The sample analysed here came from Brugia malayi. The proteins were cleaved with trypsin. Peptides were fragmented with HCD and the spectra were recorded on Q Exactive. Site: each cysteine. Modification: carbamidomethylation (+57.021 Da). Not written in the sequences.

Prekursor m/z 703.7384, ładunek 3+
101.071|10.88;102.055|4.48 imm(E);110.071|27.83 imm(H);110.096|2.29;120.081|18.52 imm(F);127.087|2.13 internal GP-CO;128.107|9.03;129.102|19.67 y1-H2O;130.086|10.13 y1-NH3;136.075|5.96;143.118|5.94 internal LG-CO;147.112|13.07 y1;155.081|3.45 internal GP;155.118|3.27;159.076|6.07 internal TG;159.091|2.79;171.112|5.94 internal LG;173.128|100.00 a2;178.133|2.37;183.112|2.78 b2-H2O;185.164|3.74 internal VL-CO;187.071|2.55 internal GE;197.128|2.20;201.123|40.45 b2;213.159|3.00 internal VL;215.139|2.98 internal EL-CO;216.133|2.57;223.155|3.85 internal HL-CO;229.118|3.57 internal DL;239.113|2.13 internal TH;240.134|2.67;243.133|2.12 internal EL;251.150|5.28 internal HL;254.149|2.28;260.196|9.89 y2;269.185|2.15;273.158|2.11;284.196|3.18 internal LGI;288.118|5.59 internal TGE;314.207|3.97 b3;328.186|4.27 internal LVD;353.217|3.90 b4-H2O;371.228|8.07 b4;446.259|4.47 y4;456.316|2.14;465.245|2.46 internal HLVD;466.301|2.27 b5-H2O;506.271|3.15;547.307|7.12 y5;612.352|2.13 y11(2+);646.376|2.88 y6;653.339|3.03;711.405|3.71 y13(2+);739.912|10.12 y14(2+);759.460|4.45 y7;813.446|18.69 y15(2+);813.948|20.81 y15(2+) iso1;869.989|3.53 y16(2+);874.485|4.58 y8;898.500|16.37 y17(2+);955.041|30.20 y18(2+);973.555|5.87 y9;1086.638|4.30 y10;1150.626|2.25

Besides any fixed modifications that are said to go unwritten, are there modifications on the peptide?
No modification to report.

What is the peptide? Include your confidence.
{"TVLGIFGPTHLVDLVTGELK": "99%"}

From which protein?
peptidyl-tRNA hydrolase (Bm2344, A0A0H5S6D5), residues 316 to 335 (not unique: other genes encoding it, 1).

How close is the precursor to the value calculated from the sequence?
Taking 703.7367 as the calculated m/z, the error equals +2.5 ppm.

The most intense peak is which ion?
mz=173.128; ion=a2; description=the first 2 residues (TV), charge 1+, minus CO

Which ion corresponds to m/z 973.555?
The ion y9 gives the peak at m/z 973.555; it corresponds to the last 9 residues (VDLVTGELK), charge 1+.